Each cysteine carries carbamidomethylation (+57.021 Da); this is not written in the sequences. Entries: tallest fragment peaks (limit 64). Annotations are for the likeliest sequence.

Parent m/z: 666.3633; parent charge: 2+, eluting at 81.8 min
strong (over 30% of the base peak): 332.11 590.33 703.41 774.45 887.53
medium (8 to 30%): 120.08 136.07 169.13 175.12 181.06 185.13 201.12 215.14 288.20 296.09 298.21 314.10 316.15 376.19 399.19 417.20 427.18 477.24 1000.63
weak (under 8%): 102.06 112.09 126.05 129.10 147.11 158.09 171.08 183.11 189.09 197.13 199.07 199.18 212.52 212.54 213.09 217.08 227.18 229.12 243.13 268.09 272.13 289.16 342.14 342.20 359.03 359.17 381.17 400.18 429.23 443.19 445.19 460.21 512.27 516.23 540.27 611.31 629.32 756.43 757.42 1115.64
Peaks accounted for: {"175.12": "y1", "376.19": "y3", "477.24": "y4", "590.33": "y5", "703.41": "y6", "774.45": "y7", "887.53": "y8", "1115.64": "y10", "217.08": "b2", "332.11": "b3", "445.19": "b4", "629.32": "b6", "158.09": "y1-NH3", "359.17": "y3-NH3", "460.21": "y4-NH3", "756.43": "y7-H2O", "757.42": "y7-NH3", "199.07": "b2-H2O", "314.10": "b3-H2O", "427.18": "b4-H2O", "540.27": "b5-H2O", "102.06": "a1", "189.09": "a2", "417.20": "a4", "185.13": "internal LA", "197.13": "internal LT-H2O", "199.18": "internal LL-CO", "201.12": "internal DL-CO", "215.14": "internal LT", "227.18": "internal LL", "229.12": "internal DL", "298.21": "internal LLA", "316.15": "internal SDL", "342.20": "internal DLL", "429.23": "internal SDLL", "112.09": "imm(R-NH3)"}
Match: ESDLLALLTNSR
Match probability: 98%
Calculated monoisotopic mass: 1330.7092 Da | Mass error: +2.1 ppm | Share of listed intensity explained: 75% | Bond coverage: 9 of 11 | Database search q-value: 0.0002

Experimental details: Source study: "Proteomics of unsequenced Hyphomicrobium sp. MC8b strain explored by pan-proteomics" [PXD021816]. In terms of species, the sample is from Hyphomicrobium sp. MC8b. The proteins underwent trypsin digestion. Data acquired on Q Exactive HF.